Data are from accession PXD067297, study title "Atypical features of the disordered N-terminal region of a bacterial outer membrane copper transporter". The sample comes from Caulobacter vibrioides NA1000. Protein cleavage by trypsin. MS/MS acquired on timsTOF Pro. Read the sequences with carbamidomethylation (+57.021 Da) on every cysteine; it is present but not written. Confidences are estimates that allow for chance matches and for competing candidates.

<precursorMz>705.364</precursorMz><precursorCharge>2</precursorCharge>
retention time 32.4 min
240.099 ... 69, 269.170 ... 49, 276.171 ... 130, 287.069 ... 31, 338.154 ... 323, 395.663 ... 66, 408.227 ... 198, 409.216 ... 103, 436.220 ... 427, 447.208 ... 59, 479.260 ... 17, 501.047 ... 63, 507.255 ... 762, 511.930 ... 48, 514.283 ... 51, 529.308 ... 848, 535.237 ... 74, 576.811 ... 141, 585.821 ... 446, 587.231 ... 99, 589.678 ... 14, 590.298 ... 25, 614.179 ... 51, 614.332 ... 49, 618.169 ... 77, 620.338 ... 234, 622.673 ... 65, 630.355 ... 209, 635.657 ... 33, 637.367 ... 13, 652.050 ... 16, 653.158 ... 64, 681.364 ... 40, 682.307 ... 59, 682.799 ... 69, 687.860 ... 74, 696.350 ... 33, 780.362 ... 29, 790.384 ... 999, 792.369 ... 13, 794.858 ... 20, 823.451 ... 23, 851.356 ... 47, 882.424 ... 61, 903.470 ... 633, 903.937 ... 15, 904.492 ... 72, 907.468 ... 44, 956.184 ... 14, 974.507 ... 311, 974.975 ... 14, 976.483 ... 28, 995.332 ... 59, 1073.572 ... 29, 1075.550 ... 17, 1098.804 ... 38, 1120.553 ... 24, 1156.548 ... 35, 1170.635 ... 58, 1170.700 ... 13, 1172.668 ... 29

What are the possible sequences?
[Gln->pyro-Glu]-QQPVALCTPGVTR
How sure: very strong, 99%

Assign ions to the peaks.
ion	m/z
y2+	276.171
y5+	529.308
y6+	630.355
y7+	790.384
y8+	903.470
y9+	974.507
y10+	1073.572
y11+	1170.635
y11++	585.821
b2+	240.099
b4+	436.220
b5+	507.255
b6+	620.338
b7+	780.362
y11-H2O++	576.811
a5+	479.260
precursor-H2O++	696.350

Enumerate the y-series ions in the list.
y2, y5, y6, y7, y8, y9, y10 and y11.